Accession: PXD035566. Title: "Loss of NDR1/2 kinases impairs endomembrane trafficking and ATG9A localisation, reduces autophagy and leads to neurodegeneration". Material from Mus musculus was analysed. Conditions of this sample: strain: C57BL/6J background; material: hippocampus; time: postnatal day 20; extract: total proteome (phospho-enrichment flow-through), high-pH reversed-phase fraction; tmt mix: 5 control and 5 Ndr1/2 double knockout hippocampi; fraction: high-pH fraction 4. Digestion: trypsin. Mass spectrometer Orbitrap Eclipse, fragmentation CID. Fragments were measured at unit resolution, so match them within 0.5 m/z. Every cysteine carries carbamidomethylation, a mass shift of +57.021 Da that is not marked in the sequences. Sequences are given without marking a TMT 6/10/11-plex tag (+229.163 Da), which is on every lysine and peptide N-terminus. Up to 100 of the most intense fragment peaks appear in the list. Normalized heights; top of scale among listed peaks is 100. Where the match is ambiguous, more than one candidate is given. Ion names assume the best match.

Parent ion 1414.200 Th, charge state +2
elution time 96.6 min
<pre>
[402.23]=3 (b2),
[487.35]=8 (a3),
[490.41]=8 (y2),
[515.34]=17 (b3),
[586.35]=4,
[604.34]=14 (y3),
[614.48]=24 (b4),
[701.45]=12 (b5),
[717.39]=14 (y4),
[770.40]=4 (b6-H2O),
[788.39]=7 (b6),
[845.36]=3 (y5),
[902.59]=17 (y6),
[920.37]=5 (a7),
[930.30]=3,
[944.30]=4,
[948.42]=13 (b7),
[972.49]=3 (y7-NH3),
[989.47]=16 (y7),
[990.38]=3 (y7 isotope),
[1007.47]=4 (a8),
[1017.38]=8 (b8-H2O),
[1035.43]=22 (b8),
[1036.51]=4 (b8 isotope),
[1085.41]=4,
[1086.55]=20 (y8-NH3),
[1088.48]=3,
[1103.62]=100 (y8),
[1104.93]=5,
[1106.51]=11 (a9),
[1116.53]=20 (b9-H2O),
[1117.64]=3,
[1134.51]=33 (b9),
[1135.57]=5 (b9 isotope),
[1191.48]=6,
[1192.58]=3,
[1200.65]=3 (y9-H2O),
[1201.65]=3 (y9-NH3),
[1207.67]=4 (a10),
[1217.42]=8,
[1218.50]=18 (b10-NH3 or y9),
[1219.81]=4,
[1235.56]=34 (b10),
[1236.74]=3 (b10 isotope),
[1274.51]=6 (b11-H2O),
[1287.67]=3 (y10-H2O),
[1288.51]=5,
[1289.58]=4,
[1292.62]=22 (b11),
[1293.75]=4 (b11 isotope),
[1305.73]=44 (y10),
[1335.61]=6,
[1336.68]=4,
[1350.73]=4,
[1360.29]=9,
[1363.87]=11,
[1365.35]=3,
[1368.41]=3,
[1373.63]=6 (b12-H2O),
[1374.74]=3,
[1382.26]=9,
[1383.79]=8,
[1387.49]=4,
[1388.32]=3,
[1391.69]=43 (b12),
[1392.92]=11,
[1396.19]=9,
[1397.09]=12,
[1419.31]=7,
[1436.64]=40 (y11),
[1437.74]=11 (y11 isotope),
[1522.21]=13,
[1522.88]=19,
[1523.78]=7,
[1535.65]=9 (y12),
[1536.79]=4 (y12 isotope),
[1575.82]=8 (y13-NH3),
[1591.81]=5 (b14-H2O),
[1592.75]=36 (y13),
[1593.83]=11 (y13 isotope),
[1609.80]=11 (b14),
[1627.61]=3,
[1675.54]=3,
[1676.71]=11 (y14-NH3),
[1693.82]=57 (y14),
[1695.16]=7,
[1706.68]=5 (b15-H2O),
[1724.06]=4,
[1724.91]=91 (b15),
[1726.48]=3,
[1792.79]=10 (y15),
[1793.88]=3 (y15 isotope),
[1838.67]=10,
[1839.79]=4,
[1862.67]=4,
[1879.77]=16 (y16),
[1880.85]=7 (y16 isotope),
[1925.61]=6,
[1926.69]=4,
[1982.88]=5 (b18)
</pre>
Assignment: N(deam)GLVSSCSVTGVMSDNSGQLNNK (98%)
Modified residues: deamidation on N1; Monoisotopic mass: 2826.3894 Da; Explained intensity: 79%; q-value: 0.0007; Observed mass: 2826.385 Da; Residues whose order the peaks leave open: N1-G2, N22-K23